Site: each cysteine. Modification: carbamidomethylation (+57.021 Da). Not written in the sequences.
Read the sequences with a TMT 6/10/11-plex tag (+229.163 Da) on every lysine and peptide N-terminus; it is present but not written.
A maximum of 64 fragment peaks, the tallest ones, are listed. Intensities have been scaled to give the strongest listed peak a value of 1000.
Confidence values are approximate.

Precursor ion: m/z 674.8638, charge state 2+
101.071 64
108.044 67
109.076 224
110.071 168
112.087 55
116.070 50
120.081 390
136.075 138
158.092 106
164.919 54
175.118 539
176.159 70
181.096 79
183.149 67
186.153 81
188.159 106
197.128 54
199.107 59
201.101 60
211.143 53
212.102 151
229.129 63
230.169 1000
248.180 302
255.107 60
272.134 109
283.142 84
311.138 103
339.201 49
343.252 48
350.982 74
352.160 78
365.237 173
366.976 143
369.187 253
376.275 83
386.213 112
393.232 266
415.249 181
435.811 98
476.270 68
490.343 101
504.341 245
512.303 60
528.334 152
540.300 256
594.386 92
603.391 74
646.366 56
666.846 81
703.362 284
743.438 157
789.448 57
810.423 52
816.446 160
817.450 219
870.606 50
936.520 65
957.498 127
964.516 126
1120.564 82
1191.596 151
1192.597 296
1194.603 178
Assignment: YFYLFPNR
Match confidence: 99%
PTMs: only the fixed ones; Elemental formula: C65[13C]4H94N13[15N]O14; Calculated mass: 1347.7178 Da; Mass error: -3.6 ppm; Cleavages seen: 6 of 7; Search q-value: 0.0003; Neutral mass: 1347.713 Da; Stretches of unproven order: P6-N7
Identified fragments:
112.09,immonium R-NH3
120.08,immonium F
136.08,immonium Y
158.09,y1-NH3
175.12,y1
230.17,tag ion
272.13,y2-NH3
365.24,a1
369.19,y3-NH3
386.21,y3
393.23,b1
512.30,a2
540.30,b2
646.37,y5
703.36,b3
816.45,b4

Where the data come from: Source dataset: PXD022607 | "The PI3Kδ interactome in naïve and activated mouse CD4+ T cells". Species sampled: Mus musculus. Sample details: material: CD4+ T cell blasts; extract: streptavidin affinity purification; mixed: p110δ-AviTag vs control pull-down, unstimulated vs TCR-stimulated. The protein sample was treated with trypsin for digestion. Peptides were fragmented with HCD and the spectra were recorded on Q Exactive Plus.